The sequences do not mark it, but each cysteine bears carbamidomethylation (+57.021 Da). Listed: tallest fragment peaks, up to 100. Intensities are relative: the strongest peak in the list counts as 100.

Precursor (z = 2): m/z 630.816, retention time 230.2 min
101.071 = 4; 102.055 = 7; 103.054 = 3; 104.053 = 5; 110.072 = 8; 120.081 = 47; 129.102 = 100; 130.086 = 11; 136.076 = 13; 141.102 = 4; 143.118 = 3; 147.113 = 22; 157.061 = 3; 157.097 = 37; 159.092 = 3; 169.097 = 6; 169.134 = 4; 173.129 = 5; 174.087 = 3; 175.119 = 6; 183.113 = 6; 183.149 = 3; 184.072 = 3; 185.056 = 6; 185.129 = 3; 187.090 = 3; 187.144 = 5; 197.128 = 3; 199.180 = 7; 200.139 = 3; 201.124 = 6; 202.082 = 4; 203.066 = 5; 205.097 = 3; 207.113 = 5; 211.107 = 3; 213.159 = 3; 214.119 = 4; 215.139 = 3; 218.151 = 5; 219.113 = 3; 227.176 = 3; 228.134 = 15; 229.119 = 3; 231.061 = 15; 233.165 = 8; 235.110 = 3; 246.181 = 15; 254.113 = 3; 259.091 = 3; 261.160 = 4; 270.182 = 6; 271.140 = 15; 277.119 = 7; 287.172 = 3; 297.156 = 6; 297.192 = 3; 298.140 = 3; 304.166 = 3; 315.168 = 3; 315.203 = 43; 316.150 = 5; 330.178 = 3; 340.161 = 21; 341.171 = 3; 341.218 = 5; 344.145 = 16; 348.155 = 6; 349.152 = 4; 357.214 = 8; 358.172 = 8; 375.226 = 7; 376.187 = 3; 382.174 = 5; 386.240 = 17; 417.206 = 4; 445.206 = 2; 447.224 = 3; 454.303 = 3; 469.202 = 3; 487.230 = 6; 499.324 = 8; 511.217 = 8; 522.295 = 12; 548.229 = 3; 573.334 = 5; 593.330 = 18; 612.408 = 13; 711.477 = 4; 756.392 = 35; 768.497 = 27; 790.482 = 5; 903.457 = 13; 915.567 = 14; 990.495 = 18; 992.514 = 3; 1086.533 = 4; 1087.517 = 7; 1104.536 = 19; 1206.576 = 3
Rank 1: (+43.01)-INSFYAFEVK (confidence 99%)
Modified residues: carbamylation on the N-terminus
Molecular formula: C60H85N13O17
Theoretical neutral mass: 1259.6186 Da
Matched intensity: 57%
Bond coverage: 9 of 9
Organism: Homo sapiens
Measured neutral mass: 1259.617 Da
Residues the ladder does not order: none
Labelled peaks:
immonium E 102.06
immonium F 120.08
a1 129.10
y1-17 130.09
immonium Y 136.08
y1 147.11
b1 157.10
internal NS-28 174.09
internal NS-18 184.07
internal EV-28 201.12
internal NS 202.08
internal EV-18 211.11
internal AF 219.11
internal EV 229.12
y2 246.18
b2-17 254.11
b2 271.14
internal FE 277.12
a3 330.18
b3-18 340.16
internal AFE 348.16
internal NSF 349.15
y3-18 357.21
b3 358.17
y3 375.23
internal FEV 376.19
internal FYA 382.17
internal AFEV 447.22
b4-18 487.23
internal YAFE 511.22
y4 522.30
y5 593.33
y6 756.39
y7 903.46
y8 990.50
y9-18 1086.53
y9-17 1087.52
y9 1104.54

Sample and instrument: This one is from Homo sapiens. Protein digestion was performed with trypsin. Ions fragmented via HCD.